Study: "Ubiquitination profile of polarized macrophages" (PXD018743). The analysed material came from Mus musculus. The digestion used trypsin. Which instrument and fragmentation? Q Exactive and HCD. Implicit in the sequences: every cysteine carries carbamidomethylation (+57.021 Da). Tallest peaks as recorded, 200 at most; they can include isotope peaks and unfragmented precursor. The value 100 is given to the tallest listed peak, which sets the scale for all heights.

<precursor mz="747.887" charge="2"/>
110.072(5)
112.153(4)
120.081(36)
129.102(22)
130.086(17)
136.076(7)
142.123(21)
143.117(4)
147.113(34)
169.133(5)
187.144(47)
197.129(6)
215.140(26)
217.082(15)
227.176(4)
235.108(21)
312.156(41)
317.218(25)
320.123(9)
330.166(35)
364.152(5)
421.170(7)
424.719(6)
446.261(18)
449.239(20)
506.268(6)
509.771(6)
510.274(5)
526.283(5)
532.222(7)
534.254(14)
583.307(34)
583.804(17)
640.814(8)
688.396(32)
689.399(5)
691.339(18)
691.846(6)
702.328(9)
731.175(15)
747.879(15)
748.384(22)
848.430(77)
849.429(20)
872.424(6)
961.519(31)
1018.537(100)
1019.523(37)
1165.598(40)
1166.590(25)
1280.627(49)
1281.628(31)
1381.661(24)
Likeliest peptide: ITDFGLCK[+114.0429]EGIK
Conf.: 99%
Chemical formula: C65H107N17O21S | Cleavages seen: 10 of 11 | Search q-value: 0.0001 | Neutral mass: 1493.759 Da | Order not fixed by the main ion series: G10-I11
Peak assignments:
- 120.081: Imm-F
- 129.102: y1-H2O+
- 130.086: y1-NH3+
- 147.113: y1+
- 187.144: a2+
- 197.129: b2-H2O+
- 215.140: b2+
- 217.082: int TD
- 312.156: b3-H2O+
- 317.218: y3+
- 320.123: int DFG
- 330.166: b3+
- 364.152: int TDF
- 421.170: int TDFG
- 424.719: y6++
- 446.261: y4+
- 509.771: y8++
- 510.274: y8++ M+1
- 532.222: int CK[+114.0429]E
- 534.254: b5+
- 583.307: y9++
- 583.804: y9++ M+1
- 640.814: y10++
- 688.396: y5+
- 689.399: y5+ M+1
- 691.339: y11++
- 691.846: y11++ M+1
- 747.879: prec++
- 748.384: prec++ M+1
- 848.430: y6+
- 849.429: y6+ M+1
- 961.519: y7+
- 1018.537: y8+
- 1165.598: y9+
- 1280.627: y10+
- 1281.628: y10+ M+1
- 1381.661: y11+